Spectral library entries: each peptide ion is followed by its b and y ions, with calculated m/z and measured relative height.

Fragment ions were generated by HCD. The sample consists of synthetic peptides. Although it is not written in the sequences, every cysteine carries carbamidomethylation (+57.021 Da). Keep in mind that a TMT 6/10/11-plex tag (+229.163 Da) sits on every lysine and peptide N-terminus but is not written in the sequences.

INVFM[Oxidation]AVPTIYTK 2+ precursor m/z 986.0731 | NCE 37
mz 343.254 | h 29 | ann b1; mz 376.276 | h 29 | ann y1; mz 457.297 | h 50 | ann b2
mz 477.323 | h 27 | ann y2; mz 556.366 | h 39 | ann b3; mz 640.387 | h 35 | ann y3
mz 703.434 | h 32 | ann b4; mz 753.471 | h 12 | ann y4; mz 850.469 | h 12 | ann b5
mz 854.518 | h 4 | ann y5; mz 921.507 | h 19 | ann b6; mz 951.571 | h 100 | ann y6
mz 1020.575 | h 15 | ann b7; mz 1050.640 | h 11 | ann y7; mz 1121.677 | h 10 | ann y8
mz 1218.675 | h 1 | ann b9; mz 1268.712 | h 1 | ann y9; mz 1415.781 | h 1 | ann y10

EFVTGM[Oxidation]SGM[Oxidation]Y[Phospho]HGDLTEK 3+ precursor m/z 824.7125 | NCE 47
mz 359.213 | h 83 | ann b1; mz 376.276 | h 100 | ann y1; mz 505.318 | h 42 | ann y2
mz 506.281 | h 95 | ann b2; mz 514.782 | h 9 | ann y7²⁺; mz 605.350 | h 66 | ann b3
mz 606.366 | h 53 | ann y3; mz 706.397 | h 27 | ann b4; mz 719.450 | h 34 | ann y4
mz 763.419 | h 50 | ann b5; mz 834.477 | h 14 | ann y5; mz 891.498 | h 47 | ann y6

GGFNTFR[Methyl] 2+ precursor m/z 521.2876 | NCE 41
mz 189.135 | h 100 | ann y1; mz 287.192 | h 10 | ann b1; mz 336.203 | h 12 | ann y2
mz 344.213 | h 25 | ann b2; mz 437.251 | h 6 | ann y3; mz 491.282 | h 51 | ann b3
mz 551.294 | h 6 | ann y4; mz 605.324 | h 84 | ann b4; mz 698.362 | h 4 | ann y5
mz 706.372 | h 40 | ann b5; mz 755.383 | h 5 | ann y6